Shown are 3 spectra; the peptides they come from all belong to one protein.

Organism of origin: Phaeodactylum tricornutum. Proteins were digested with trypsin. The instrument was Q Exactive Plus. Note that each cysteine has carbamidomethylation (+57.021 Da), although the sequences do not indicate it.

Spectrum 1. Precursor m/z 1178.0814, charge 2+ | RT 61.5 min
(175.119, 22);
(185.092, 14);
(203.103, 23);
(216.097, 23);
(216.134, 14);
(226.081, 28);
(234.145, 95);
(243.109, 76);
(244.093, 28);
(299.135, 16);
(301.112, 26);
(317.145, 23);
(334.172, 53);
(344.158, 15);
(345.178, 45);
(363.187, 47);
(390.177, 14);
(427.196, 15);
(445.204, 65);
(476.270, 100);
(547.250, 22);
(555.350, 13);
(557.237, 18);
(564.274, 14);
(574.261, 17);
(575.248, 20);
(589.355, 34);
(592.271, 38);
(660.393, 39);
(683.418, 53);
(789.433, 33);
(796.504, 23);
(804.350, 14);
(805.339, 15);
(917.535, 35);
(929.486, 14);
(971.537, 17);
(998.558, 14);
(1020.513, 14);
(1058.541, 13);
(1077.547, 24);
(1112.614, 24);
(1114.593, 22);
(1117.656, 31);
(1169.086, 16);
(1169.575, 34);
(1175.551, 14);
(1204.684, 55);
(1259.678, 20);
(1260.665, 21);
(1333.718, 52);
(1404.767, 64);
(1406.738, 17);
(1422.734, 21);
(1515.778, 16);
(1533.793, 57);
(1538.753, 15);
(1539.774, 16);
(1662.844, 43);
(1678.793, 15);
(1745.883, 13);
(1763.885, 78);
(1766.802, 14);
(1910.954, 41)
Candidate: TTNQFTEEAESSLKEAILESK
Match confidence: 99%
Annotation: 234.145 y2, 363.187 y3, 476.270 y4, 589.355 y5, 660.393 y6, 789.433 y7, 917.535 y8, 1117.656 y10, 1204.684 y11, 1333.718 y12, 1404.767 y13, 1533.793 y14, 1662.844 y15, 1763.885 y16, 1910.954 y17, 203.103 b2, 317.145 b3, 445.204 b4, 592.271 b5, 1766.802 b16, 216.134 y2-18, 345.178 y3-18, 1515.778 y14-18, 1745.883 y16-18, 185.092 b2-18, 299.135 b3-18, 427.196 b4-18, 574.261 b5-18, 575.248 b5-17, 804.350 b7-18, 805.339 b7-17, 564.274 a5, 1169.086 p-18^2, 1169.575 p-17^2, 216.097 int TN, 243.109 int NQ, 344.158 int TNQ, 390.177 int NQF

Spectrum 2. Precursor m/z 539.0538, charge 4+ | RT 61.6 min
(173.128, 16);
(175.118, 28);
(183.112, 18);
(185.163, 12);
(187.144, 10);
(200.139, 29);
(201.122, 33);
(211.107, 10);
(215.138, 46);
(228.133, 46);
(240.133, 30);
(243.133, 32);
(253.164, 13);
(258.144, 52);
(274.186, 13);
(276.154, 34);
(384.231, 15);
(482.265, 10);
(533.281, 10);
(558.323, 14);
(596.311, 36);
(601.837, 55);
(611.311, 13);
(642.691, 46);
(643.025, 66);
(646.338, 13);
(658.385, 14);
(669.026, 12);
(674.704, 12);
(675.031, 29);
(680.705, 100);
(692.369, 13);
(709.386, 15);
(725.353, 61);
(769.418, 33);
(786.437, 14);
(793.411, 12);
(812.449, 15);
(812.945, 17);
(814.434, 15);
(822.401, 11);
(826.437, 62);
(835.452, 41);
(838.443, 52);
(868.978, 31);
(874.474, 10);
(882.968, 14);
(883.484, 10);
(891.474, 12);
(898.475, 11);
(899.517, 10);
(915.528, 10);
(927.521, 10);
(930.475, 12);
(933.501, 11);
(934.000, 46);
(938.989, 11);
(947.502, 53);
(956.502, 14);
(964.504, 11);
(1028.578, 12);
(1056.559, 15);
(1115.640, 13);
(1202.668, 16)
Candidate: INIRPDEISSIIREQIEK
Match confidence: 99%
Annotation: 276.154 y2, 646.338 y5, 915.528 y7, 1115.640 y9, 558.323 y9^2, 1202.668 y10, 601.837 y10^2, 658.385 y11^2, 482.265 y12^3, 642.691 y16^3, 680.705 y17^3, 228.133 b2, 709.386 b6, 838.443 b7, 882.968 b15^2, 258.144 y2-18, 898.475 y15-17^2, 211.107 b2-17, 692.369 b6-17, 933.501 b8-18, 874.474 b15-17^2, 200.139 a2, 384.231 int NIR, 643.025 y16^3 isotope

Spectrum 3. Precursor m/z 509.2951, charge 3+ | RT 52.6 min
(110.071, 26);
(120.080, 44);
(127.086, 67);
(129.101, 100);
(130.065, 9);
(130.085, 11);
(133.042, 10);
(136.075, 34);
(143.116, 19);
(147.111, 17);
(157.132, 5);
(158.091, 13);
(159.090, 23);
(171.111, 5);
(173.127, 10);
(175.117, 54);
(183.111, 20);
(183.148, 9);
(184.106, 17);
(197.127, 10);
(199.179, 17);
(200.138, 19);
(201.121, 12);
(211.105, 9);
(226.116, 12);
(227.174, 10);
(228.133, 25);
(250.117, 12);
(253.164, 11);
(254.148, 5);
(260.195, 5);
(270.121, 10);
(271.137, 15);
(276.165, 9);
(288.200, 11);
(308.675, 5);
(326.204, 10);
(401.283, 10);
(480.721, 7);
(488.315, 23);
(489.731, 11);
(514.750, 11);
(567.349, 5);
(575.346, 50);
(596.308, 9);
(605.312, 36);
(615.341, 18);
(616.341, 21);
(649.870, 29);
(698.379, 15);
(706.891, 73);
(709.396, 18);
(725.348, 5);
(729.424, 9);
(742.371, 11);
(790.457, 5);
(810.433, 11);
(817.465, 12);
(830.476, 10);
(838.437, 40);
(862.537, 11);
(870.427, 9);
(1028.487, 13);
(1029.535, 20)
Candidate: INIRPDEISSIIR
Match confidence: 99%
Annotation: 175.117 y1, 288.200 y2, 401.283 y3, 488.315 y4, 575.346 y5, 817.465 y7, 649.870 y11^2, 706.891 y12^2, 228.133 b2, 709.396 b6, 838.437 b7, 158.091 y1-17, 698.379 y12-17^2, 211.105 b2-17, 200.138 a2

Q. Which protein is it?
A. ATP synthase subunit alpha, chloroplastic (atpA, A0T0F1).

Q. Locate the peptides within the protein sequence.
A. INIRPDEISSIIR (2-14), INIRPDEISSIIREQIEK (2-19), TTNQFTEEAESSLKEAILESK (478-498).

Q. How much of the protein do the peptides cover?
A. Residues covered: 39; residues in the protein: 505; coverage: 8%.